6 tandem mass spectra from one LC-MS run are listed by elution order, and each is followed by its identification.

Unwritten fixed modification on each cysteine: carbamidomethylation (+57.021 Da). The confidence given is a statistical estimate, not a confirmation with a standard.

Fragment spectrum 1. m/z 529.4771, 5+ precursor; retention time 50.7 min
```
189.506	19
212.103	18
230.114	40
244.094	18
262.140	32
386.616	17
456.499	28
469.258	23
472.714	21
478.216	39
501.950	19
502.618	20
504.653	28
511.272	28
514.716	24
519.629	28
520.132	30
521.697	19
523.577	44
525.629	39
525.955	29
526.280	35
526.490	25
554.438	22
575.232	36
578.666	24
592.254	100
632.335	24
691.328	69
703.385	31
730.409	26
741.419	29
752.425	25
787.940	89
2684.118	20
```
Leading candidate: LGHLVHRKTCTTVAFTQVNSEDK via the M+2 peak 90%
PTMs: only the fixed ones
Neutral mass: 2642.349 Da (M+2 peak)
Marked peaks: 212.10 is internal-TQ-H2O | 230.11 is internal-TQ | 262.14 is y2 | 478.22 is y4 | 501.95 is b13+++ | 525.63 is b14+++ | 575.23 is y5-NH3 | 592.25 is y5 | 691.33 is y6 | 752.43 is b13++ | 787.94 is b14++

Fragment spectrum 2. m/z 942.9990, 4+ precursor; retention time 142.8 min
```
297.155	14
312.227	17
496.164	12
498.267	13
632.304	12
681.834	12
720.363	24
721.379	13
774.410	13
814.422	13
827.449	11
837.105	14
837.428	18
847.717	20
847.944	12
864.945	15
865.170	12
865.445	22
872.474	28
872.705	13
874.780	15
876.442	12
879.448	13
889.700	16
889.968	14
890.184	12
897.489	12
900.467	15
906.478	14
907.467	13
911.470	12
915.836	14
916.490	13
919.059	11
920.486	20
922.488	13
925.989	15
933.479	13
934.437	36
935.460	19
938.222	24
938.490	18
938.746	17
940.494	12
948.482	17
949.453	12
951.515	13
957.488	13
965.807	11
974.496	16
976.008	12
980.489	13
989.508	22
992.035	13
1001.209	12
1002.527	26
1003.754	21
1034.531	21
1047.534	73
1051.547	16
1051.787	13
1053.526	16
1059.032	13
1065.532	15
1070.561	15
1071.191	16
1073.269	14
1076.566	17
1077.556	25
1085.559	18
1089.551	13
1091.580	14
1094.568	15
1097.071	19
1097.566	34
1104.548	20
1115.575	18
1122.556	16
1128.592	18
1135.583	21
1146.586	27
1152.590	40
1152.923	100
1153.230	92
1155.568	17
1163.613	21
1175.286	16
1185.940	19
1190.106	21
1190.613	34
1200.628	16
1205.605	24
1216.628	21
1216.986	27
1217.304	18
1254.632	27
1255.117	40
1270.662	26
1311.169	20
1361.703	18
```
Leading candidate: VLVPEHEKDVLEWVACVRSNFLVLCYLHDVK via the M+2 peak 85%
PTMs: only the fixed ones
Neutral mass: 3767.967 Da (M+2 peak)
Marked peaks: 312.23 is b3 | 498.27 is y4 | 774.41 is y6 | 837.43 is b14++ | 907.47 is b23+++ | 934.44 is y7 | 938.22 is precursor-NH3++++ | 1002.53 is b17++ | 1047.53 is b9 | 1097.07 is y18++ | 1097.57 is y18++ iso1 | 1115.58 is b19-NH3++ | 1128.59 is b10-H2O | 1146.59 is y9 | 1152.59 is y28+++ | 1152.92 is y28+++ iso1 | 1190.11 is y19++ | 1190.61 is y19++ iso1 | 1254.63 is b21++ | 1311.17 is b22++

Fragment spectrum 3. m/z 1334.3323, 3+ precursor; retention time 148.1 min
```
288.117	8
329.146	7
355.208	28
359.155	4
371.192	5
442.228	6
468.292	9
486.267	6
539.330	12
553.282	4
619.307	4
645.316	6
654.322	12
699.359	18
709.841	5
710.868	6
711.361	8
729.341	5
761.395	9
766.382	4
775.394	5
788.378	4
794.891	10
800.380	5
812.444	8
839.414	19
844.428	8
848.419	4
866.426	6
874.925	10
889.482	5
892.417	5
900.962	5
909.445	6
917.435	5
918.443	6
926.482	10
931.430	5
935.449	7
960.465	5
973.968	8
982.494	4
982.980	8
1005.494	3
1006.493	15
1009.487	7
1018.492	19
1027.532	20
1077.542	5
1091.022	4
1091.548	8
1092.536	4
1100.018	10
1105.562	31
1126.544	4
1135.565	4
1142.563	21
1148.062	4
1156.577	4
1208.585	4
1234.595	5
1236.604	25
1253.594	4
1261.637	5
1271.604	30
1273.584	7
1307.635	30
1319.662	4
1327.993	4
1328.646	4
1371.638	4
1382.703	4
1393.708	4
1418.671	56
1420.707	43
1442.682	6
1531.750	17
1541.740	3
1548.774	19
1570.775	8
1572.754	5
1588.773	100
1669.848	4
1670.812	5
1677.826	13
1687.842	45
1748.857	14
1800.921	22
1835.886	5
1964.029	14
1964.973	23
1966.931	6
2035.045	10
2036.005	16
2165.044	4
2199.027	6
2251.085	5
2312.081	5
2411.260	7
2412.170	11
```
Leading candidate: TDLRFQSSAVMALQEASEAYLVGLFEDTNLCAIHAK via the M+2 peak 99%
PTMs: only the fixed ones
Neutral mass: 3999.975 Da (M+2 peak)
Marked peaks: 288.12 is internal-EAS | 329.15 is internal-QEA | 355.21 is y3 | 359.16 is internal-ASEA | 371.19 is internal-LQE | 442.23 is internal-ALQE | 468.29 is y4 | 486.27 is b4 | 539.33 is y5 | 553.28 is b10++ | 645.32 is b12-H2O++ | 654.32 is b12++ | 699.36 is y6 | 709.84 is y12++ | 710.87 is b13++ | 761.40 is b6 | 766.38 is y13++ | 794.89 is y14++ | 812.44 is y7 | 839.41 is b15++ | 844.43 is y15++ | 848.42 is b7 | 866.43 is b16-NH3++ | 874.93 is b16++ | 900.96 is y16++ | 909.45 is y8-NH3 | 917.44 is b8-H2O | 918.44 is b17++ | 926.48 is y8 | 935.45 is b8 | 973.97 is b18-H2O++ | 982.49 is y17++ | 982.98 is b18++ | 1006.49 is b9 | 1009.49 is b19-H2O++ | 1018.49 is b19++ | 1027.53 is y9 | 1091.02 is b20-H2O++ | 1100.02 is b20++ | 1105.56 is b10 | 1142.56 is y10 | 1148.06 is b21-NH3++ | 1156.58 is b21++ | 1234.60 is b23++ | 1236.60 is b11 | 1253.59 is y11-H2O | 1261.64 is y34+++ | 1271.60 is y11 | 1307.64 is b12 | 1327.99 is precursor-NH3+++ | 1418.67 is y12 | 1420.71 is b13 | 1531.75 is y13 | 1548.77 is b14 | 1570.78 is y14-H2O | 1588.77 is y14 | 1669.85 is y15-H2O | 1670.81 is y15-NH3 | 1677.83 is b15 | 1687.84 is y15 | 1748.86 is b16 | 1800.92 is y16 | 1835.89 is b17 | 2035.05 is y18 | 2036.01 is b19 | 2199.03 is b20 | 2251.09 is y20 | 2312.08 is b21

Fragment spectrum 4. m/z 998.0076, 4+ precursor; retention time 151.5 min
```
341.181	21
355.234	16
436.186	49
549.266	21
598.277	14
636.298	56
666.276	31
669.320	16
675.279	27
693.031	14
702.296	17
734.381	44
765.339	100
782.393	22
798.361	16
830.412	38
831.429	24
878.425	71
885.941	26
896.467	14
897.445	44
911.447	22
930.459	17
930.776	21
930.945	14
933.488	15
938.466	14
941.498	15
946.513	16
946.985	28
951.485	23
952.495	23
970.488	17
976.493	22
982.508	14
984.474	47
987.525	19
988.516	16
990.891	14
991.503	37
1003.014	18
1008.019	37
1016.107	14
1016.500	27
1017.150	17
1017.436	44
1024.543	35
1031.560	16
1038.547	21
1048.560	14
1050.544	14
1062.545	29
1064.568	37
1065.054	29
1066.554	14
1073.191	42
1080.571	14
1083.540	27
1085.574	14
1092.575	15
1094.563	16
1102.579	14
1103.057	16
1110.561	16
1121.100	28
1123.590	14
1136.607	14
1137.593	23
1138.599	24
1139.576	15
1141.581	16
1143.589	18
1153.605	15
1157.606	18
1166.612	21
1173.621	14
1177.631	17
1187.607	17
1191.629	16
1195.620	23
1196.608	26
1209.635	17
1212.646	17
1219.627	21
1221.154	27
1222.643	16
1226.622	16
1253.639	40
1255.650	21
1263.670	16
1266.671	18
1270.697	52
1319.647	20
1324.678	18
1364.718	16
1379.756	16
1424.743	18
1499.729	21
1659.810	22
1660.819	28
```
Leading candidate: EDDKDVESVMNSVVSLLLILEPDKQEALIESLCEK via the M+1 peak 98%
PTMs: only the fixed ones
Neutral mass: 3988.001 Da (M+1 peak)
Marked peaks: 341.18 is internal-PDK | 436.19 is y3 | 549.27 is y4 | 598.28 is internal-PDKQE | 636.30 is y5 | 666.28 is b12-H2O++ | 669.32 is internal-PDKQEA | 675.28 is b12++ | 702.30 is b6 | 765.34 is y6 | 830.41 is y14++ | 878.43 is y7 | 885.94 is y15-H2O++ | 930.95 is b17++ | 951.49 is y16++ | 991.50 is y8 | 1008.02 is y17++ | 1017.44 is b9 | 1062.55 is y9 | 1064.57 is y18++ | 1121.10 is y19++ | 1177.63 is y20++ | 1212.65 is y21-NH3++ | 1221.15 is y21++ | 1270.70 is y22++ | 1319.65 is y11 | 1659.81 is y14 | 1660.82 is y14 iso1

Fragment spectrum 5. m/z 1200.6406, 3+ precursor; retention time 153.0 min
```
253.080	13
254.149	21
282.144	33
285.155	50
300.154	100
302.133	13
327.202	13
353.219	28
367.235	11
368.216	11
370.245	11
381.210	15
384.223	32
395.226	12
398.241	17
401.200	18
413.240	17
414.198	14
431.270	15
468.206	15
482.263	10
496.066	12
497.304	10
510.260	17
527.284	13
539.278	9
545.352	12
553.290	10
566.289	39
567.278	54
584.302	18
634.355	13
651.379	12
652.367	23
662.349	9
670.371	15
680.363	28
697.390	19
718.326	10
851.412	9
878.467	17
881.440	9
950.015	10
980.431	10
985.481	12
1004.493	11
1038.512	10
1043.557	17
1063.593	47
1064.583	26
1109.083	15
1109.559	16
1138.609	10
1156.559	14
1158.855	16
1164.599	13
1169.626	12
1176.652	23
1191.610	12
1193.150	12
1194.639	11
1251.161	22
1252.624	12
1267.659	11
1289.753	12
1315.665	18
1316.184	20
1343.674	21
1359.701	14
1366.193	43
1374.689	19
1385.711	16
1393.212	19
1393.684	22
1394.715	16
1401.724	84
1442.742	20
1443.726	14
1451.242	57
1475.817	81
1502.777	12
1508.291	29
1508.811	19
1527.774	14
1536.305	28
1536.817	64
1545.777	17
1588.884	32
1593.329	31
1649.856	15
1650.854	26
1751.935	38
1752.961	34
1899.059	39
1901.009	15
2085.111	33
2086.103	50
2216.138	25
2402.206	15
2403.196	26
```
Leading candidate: EAVLNGLVATEVWMWFYIGEIIGKRGIVGYDV via the M+2 peak 99%
PTMs: none
Neutral mass: 3598.900 Da (M+2 peak)
Marked peaks: 282.14 is b3-H2O | 285.16 is internal-LNG | 300.15 is b3 | 302.13 is internal-ATE | 327.20 is internal-VLN | 384.22 is internal-VLNG | 395.23 is b4-H2O | 398.24 is internal-AVLN | 401.20 is internal-VATE | 413.24 is b4 | 510.26 is b5-NH3 | 527.28 is b5 | 566.29 is b6-H2O | 567.28 is b6-NH3 | 584.30 is b6 | 680.36 is b7-NH3 | 697.39 is b7 | 878.47 is y8 | 950.02 is y17++ | 1063.59 is y10 | 1176.65 is y11 | 1251.16 is y21++ | 1289.75 is y12 | 1315.67 is y22++ | 1366.19 is y23++ | 1393.21 is y24-NH3++ | 1401.72 is y24++ | 1442.74 is y25-NH3++ | 1451.24 is y25++ | 1475.82 is y14 | 1527.77 is y27-NH3++ | 1536.31 is y27++ | 1536.82 is y27++ iso1 | 1588.88 is y15 | 1593.33 is y28++ | 1649.86 is y29++ | 1751.94 is y16 | 1899.06 is y17 | 2085.11 is y18 | 2086.10 is y18 iso1 | 2216.14 is y19 | 2402.21 is y20 | 2403.20 is y20 iso1

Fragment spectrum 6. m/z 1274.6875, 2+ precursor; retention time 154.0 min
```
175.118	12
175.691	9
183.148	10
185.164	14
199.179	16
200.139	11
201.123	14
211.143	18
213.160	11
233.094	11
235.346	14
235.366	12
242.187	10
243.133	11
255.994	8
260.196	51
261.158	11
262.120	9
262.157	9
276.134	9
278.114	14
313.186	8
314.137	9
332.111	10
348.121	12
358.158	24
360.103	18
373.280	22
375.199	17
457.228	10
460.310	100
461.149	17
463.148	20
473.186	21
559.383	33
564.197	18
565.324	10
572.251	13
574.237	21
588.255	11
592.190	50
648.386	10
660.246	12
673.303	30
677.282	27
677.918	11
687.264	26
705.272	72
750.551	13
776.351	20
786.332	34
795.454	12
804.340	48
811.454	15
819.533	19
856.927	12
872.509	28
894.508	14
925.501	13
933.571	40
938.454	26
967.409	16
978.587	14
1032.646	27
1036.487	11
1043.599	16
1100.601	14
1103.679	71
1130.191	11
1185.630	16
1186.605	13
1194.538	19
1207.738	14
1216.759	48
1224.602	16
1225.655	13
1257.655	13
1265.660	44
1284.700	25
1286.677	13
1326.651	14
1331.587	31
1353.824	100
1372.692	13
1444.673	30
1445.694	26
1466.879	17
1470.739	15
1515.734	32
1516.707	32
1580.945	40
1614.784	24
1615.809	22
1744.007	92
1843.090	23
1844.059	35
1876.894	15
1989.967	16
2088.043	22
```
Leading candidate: MTDDELVYNIHLAVNFLVSLLK via the M+1 peak 99%
PTMs: none
Neutral mass: 2547.360 Da (M+1 peak)
Marked peaks: 185.16 is internal-LV-CO | 201.12 is internal-SL | 213.16 is internal-LV | 233.09 is b2 | 242.19 is y2-H2O | 243.13 is internal-EL | 260.20 is y2 | 261.16 is internal-FL | 262.12 is internal-NF | 278.11 is internal-YN | 332.11 is internal-TDD | 348.12 is b3 | 358.16 is internal-DEL | 360.10 is internal-DDE | 373.28 is y3 | 375.20 is internal-NFL | 457.23 is internal-DELV | 460.31 is y4 | 461.15 is internal-TDDE | 463.15 is b4 | 473.19 is internal-DDEL | 559.38 is y5 | 564.20 is a5 | 592.19 is b5 | 677.28 is a6 | 687.26 is b6-H2O | 705.27 is b6 | 776.35 is a7 | 786.33 is b7-H2O | 804.34 is b7 | 819.53 is y7 | 872.51 is y15++ | 933.57 is y8 | 938.45 is b16++ | 967.41 is b8 | 978.59 is y17++ | 1032.65 is y9 | 1100.60 is y19++ | 1103.68 is y10 | 1194.54 is b10 | 1216.76 is y11 | 1265.66 is precursor-NH3++ | 1331.59 is b11 | 1353.82 is y12 | 1444.67 is b12 | 1515.73 is b13 | 1580.95 is y14 | 1614.78 is b14 | 1744.01 is y15 | 1843.09 is y16 | 2088.04 is b18

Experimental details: This one is from Mus musculus. Conditions of this sample: strain: Neuro2a; material: cells; genotype: Pdzd8-V5-TurboID knock-in; treatment: biotin; dose: 50 µM; time: 30 min; medium: DMEM complete; extract: streptavidin-enriched biotinylated peptides. The sample was digested using trypsin. Which instrument? Q Exactive.